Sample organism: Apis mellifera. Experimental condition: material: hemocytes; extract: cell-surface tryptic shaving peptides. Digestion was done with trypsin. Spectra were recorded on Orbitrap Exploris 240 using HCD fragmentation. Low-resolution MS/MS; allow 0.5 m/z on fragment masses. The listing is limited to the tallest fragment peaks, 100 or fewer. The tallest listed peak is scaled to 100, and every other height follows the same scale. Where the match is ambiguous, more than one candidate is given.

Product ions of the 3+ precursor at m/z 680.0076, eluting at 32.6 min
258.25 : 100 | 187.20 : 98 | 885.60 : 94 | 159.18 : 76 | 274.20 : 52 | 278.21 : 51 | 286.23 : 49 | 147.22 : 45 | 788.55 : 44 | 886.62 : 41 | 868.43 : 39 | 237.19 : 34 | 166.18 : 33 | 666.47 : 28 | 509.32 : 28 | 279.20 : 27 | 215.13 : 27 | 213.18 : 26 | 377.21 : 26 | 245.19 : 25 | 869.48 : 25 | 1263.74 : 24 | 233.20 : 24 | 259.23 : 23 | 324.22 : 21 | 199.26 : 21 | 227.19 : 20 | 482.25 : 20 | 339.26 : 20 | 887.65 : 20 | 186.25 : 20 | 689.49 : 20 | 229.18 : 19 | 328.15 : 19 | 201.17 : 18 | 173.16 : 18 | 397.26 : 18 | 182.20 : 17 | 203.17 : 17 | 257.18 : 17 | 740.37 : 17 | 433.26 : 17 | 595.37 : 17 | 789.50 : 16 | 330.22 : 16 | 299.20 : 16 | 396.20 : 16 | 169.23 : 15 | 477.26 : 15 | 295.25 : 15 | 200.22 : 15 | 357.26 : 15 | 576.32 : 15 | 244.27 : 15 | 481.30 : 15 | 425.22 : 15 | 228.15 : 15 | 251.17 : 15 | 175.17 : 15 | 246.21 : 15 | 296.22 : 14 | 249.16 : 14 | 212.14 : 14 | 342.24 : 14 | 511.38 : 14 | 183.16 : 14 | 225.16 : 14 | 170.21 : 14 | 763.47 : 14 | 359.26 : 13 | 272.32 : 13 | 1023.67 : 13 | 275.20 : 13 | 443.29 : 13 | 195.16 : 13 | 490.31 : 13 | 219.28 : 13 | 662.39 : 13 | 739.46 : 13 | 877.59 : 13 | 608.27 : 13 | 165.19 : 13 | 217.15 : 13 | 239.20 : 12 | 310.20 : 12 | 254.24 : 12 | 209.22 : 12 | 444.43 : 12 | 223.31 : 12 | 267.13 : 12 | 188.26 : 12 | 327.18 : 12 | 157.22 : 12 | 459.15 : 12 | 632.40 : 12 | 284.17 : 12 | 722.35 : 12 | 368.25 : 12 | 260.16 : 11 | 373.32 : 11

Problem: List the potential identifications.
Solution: {"VWSADIGASHEPPSNIVMK": 0.99}

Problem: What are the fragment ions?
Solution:
* 147.22 = y1
* 278.21 = y2
* 377.21 = y3
* 490.31 = y4
* 788.55 = y7
* 885.60 = y8
* 576.32 = y10^2
* 740.37 = y14^2
* 286.23 = b2
* 373.32 = b3
* 187.20 = b3^2
* 359.26 = y3-H2O
* 258.25 = a2
* 159.18 = imm. W
* 789.50 = y7 13C
* 886.62 = y8 13C

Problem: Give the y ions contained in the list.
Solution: y1, y2, y3, y4, y7, y8, y10 and y14.

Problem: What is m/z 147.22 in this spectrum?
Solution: The peak at m/z 147.22 belongs to y1, i.e. the last residue (K), charge 1+.